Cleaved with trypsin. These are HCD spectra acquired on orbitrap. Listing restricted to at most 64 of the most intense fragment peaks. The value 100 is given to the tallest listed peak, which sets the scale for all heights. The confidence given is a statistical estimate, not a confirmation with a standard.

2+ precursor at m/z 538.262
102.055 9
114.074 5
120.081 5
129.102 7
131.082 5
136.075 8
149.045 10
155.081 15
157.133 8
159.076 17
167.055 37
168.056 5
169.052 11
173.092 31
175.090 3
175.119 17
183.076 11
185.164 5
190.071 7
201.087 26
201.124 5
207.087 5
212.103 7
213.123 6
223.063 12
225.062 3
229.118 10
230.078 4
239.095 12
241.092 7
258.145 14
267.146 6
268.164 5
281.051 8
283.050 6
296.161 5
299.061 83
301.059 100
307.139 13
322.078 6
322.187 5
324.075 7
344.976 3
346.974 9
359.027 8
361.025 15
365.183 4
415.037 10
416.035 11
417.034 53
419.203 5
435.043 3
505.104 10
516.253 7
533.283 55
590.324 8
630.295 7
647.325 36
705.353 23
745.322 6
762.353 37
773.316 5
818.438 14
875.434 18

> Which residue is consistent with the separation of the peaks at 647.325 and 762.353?
Here the gap is 115.028, a match for aspartate (D) with its residue mass of 115.027.

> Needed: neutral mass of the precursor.
1074.509 Da, where the mass equals 2 times (m/z − 1.00728).

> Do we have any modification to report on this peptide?
No, there is none to report.

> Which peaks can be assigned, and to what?
  175.12 y1 +R
  322.19 y2 +F
  533.28 y4 +PN
  267.15 y4 2+
  647.33 y5 +N
  762.35 y6 +D
  875.43 y7 +L
  201.09 b2 +EA
  419.20 y3-NH3
  516.25 y4-NH3
  630.30 y5-NH3
  745.32 y6-NH3
  183.08 b2-H2O
  296.16 b3-H2O
  102.06 a1
  173.09 a2
  120.08 immonium F

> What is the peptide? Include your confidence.
EALDNPNFR, very high

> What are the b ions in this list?
b2.